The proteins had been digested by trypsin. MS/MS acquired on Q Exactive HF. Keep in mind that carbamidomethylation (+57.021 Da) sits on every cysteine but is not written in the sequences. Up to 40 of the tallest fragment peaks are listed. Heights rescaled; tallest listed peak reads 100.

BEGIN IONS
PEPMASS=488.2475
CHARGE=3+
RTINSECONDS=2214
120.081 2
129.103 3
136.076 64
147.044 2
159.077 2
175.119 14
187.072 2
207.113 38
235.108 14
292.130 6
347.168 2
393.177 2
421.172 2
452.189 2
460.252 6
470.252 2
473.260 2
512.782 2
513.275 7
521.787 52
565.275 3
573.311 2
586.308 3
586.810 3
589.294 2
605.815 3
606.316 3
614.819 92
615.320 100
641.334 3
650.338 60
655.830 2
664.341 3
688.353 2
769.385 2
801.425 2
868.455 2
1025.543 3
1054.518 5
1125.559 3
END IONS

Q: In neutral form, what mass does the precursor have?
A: 1461.721 Da, where the mass equals 3 times (m/z − 1.00728).

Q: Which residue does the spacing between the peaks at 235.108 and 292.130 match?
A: Delta = 57.022; match: glycine (G) (residue mass 57.021).

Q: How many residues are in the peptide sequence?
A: It contains 13 residues.

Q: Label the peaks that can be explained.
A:
175.119	y1 +R
347.168	y3 +GD
460.252	y4 +I
589.294	y5 +E
473.260	y8++ +TRV
521.787	y9++ +P
586.308	y10++ +E
614.819	y11++ +G
650.338	y12++ +A
235.108	b2 +YA
292.130	b3 +G
421.172	b4 +E
1025.543	y9-NH3
512.782	y9-H2O++
513.275	y9-NH3++
605.815	y11-H2O++
641.334	y12-H2O++
207.113	a2
393.177	a4
159.077	internal GE-CO
187.072	internal GE
136.076	Imm-Y
586.810	y10++ isotope
606.316	y11-H2O++ isotope
615.320	y11++ isotope

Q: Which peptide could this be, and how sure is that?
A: {"YAGEPTRVEIGDR": "near certain, 99%"}

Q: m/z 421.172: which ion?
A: The peak at m/z 421.172 comes from b4, that is, the first 4 residues (YAGE), charge 1+.

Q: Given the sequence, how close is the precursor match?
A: m/z (calc) = 488.2477; error = -0.4 ppm.